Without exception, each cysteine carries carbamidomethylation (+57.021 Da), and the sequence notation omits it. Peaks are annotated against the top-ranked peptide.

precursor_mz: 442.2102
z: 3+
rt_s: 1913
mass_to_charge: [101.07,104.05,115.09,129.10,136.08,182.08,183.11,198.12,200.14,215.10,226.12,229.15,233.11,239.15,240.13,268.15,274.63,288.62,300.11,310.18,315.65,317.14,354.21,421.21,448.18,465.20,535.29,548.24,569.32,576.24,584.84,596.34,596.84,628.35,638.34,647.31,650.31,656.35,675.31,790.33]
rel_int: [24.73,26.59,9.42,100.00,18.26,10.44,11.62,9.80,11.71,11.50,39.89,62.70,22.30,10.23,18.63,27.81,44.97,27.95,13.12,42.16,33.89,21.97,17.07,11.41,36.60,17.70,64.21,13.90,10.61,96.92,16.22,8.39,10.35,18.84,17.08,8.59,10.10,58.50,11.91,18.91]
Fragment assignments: 101.07: imm. Q | 104.05: imm. M | 136.08: imm. Y | 182.08: y1 | 198.12: int. PQ-28 | 215.10: int. VD | 226.12: int. PQ | 268.15: y4^2 | 288.62: b4^2 | 300.11: b2-17 | 310.18: y2 | 317.14: b2 | 354.21: int. PQK | 421.21: y3-17 | 448.18: b3 | 535.29: y4 | 548.24: a4 | 576.24: b4 | 647.31: a5 | 650.31: y5 | 675.31: b5 | 790.33: b6
Top candidate: CRMQVDPQKY
How sure: 0.99
PTMs: only the fixed ones
Molecular formula: C55H89N17O17S2
Precursor error: +1.8 ppm
Bond coverage: 7 of 9
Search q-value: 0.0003
Organism: Homo sapiens
Neutral mass: 1323.609 Da
Peptide ends: one end was not made by the enzyme

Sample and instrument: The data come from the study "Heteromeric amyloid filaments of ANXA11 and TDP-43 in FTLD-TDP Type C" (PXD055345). This sample is of Homo sapiens origin. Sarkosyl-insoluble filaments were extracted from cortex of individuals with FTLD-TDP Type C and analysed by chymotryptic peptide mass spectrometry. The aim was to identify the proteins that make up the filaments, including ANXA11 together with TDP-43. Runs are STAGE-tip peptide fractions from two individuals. Digested with chymotrypsin. The fragmentation method was HCD, and the measurements were made on Q Exactive Plus.